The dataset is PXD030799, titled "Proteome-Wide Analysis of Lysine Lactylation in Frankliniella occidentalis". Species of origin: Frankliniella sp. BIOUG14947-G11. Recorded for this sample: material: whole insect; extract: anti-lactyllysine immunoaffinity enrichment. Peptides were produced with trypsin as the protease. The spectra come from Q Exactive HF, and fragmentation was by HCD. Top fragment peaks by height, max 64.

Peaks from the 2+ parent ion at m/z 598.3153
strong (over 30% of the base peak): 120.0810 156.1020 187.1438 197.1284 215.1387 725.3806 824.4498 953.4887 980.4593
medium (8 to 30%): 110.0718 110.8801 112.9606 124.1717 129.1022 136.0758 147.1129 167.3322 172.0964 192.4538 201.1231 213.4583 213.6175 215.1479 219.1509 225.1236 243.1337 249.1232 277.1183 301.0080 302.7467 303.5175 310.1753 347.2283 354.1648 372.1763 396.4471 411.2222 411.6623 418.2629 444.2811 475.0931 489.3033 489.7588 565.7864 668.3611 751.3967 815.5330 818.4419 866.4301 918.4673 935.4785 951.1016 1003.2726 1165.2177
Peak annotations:
147.11  y1 +K
310.18  y2 +Y
411.22  y3 +T
668.36  y5 +GK[Lactyl]
725.38  y6 +G
824.45  y7 +V
953.49  y8 +E
243.13  b2 +EI
372.18  b3 +E
129.10  y1-H2O
935.48  y8-H2O
225.12  b2-H2O
354.16  b3-H2O
215.14  a2
136.08  immonium Y
Match: EIEVGGK[Lactyl]TYK (90%)
Chemical formula: C53H86N12O19 | Share of listed intensity explained: 41% | Cleavages seen: 7 of 9 | Source protein: Cytoplasmic aconitate hydratase (LOC113203645, A0A9C6X973) | Measured neutral mass: 1194.616 Da | Order not shown by the fragments: E1-I2, G6-K7